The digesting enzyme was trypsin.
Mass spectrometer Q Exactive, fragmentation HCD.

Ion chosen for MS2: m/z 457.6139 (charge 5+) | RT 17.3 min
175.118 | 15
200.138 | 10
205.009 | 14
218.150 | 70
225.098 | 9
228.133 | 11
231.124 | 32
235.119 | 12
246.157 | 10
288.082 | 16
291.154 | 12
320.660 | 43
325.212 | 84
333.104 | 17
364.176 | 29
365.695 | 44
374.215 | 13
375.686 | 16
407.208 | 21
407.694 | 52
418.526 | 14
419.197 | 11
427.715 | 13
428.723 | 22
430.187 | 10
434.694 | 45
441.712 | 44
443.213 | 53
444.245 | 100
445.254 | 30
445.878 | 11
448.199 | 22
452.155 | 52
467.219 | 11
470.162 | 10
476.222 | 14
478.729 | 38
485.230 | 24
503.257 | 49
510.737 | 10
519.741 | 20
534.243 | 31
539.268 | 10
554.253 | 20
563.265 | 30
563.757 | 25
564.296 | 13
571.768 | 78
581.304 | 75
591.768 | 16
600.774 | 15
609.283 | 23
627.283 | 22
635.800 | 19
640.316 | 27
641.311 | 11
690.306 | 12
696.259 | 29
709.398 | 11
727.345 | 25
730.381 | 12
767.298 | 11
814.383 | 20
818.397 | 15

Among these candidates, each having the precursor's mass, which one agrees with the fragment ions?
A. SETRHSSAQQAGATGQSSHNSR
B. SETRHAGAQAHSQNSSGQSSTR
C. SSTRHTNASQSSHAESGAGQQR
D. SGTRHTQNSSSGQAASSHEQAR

D
Totals of matched b and y ions: 1 for A, 1 for B, 2 for C and 17 for D.

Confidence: 0.99
Interpreted peaks: 571.768 -> precursor 4+, 443.213 -> y8 2+, 407.694 -> y7 2+, 503.257 -> y4, 434.694 -> y8-NH3 2+, 441.712 -> b8 2+, 320.660 -> b6 2+, 478.729 -> y9 2+, 534.243 -> y10-NH3 2+, 563.265 -> b11-H2O 2+, 364.176 -> y6 2+, 640.316 -> b6, 727.345 -> y6, 563.757 -> b11-NH3 2+, 485.230 -> b9 2+, 814.383 -> y7, 519.741 -> b10-H2O 2+, 375.686 -> b7-H2O 2+, 591.768 -> b12-H2O 2+, 175.118 -> y1, 600.774 -> b12 2+, 476.222 -> b9-H2O 2+, 374.215 -> y3, 467.219 -> b14 3+, 246.157 -> y2, 539.268 -> b5, 225.098 -> internal SH